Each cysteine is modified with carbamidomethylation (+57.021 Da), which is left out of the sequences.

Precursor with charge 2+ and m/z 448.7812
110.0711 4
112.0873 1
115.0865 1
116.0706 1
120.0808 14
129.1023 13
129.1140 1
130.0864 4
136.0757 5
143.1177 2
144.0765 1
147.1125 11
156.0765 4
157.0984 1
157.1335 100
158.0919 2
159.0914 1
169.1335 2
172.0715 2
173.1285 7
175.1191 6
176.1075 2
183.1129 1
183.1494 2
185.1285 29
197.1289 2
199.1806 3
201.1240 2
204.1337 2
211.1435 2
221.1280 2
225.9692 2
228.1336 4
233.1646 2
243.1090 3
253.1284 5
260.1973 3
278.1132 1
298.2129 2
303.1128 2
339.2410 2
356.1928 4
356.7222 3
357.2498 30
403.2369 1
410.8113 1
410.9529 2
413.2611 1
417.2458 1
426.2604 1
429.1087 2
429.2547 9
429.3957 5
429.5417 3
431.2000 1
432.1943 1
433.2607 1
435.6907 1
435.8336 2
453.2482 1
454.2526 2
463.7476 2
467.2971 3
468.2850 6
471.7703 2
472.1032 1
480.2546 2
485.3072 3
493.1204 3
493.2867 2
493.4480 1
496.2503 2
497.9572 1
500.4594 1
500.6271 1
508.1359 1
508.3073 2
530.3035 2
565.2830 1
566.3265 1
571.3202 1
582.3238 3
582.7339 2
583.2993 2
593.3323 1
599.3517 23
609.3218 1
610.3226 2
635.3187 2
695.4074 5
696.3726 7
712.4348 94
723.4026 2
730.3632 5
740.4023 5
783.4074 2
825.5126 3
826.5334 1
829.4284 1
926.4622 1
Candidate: AILNQPLK (high)
Modifications: none
Molecular formula: C41H73N11O11
Calculated mass: 895.5491 Da
Precursor error: -1.4 ppm
Matched intensity: 66%
Bond coverage: 7 of 7
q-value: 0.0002
Residues whose order the peaks leave open: none
Peaks accounted for: 147.1125: y1 | 260.1973: y2 | 357.2498: y3 | 485.3072: y4 | 599.3517: y5 | 712.4348: y6 | 356.7222: y6(2+) | 825.5126: y7 | 413.2611: y7(2+) | 185.1285: b2 | 298.2129: b3 | 129.1023: y1-H2O | 130.0864: y1-NH3 | 339.2410: y3-H2O | 467.2971: y4-H2O | 468.2850: y4-NH3 | 582.3238: y5-NH3 | 695.4074: y6-NH3 | 157.1335: a2 | 183.1494: PL-CO internal | 211.1435: PL internal | 228.1336: LN internal | 243.1090: NQ internal | 356.1928: LNQ internal | 453.2482: LNQP internal

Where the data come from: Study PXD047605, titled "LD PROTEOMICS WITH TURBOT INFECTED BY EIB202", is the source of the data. Species of origin: Scophthalmus maximus. Sample details: material: liver lipid droplets; time: 48 hours post-injection; treatment: PBS injection (control). Protein cleavage by trypsin. Peptides were fragmented with HCD and the spectra were recorded on Q Exactive HF.